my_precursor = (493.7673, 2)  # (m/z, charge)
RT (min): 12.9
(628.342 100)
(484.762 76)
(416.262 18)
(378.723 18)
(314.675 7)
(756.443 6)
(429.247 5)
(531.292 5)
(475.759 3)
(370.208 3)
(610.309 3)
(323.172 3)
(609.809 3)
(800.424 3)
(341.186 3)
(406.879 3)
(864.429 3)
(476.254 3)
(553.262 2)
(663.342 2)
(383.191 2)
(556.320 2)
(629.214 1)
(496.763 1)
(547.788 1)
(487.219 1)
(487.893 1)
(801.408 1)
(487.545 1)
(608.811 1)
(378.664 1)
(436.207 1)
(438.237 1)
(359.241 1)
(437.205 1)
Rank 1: ETKPDGLAR
Confidence: almost certain
Other candidates: none close
Modified residues: none | Molecular formula: C41H71N13O15 | Explained intensity: 86% | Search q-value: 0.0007 | Source protein: Uncharacterized protein (MXAN_4180, Q1D4R8) | Location: 238-246 | Species: Myxococcus xanthus | Measured neutral mass: 985.520 Da | Specificity: one end was not made by the enzyme | Residues the ladder does not order: L7-R9
Assignments:
(628.342 100) "y6"
(484.762 76) "precursor-H2O 2+"
(416.262 18) "y4"
(378.723 18) "y7 2+"
(314.675 7) "y6 2+"
(756.443 6) "y7"
(429.247 5) "y8 2+"
(531.292 5) "y5"
(475.759 3) "unassigned"
(370.208 3) "y7-NH3 2+"
(610.309 3) "unassigned"
(323.172 3) "unassigned"
(609.809 3) "unassigned"
(800.424 3) "unassigned"
(341.186 3) "b3-H2O"
(406.879 3) "unassigned"
(864.429 3) "unassigned"
(476.254 3) "unassigned"
(553.262 2) "b5-H2O"
(663.342 2) "unassigned"
(383.191 2) "internal PDGL"
(556.320 2) "unassigned"
(629.214 1) "unassigned"
(496.763 1) "unassigned"
(547.788 1) "unassigned"
(487.219 1) "unassigned"
(487.893 1) "unassigned"
(801.408 1) "unassigned"
(487.545 1) "unassigned"
(608.811 1) "unassigned"
(378.664 1) "unassigned"
(436.207 1) "unassigned"
(438.237 1) "b4-H2O"
(359.241 1) "y3"
(437.205 1) "unassigned"

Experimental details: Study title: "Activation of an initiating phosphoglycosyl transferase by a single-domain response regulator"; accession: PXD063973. Organism(s): Myxococcus xanthus DK 1622. Peptides were generated by digestion with trypsin. Fragmentation was carried out by HCD, with Orbitrap Exploris 480 as the instrument.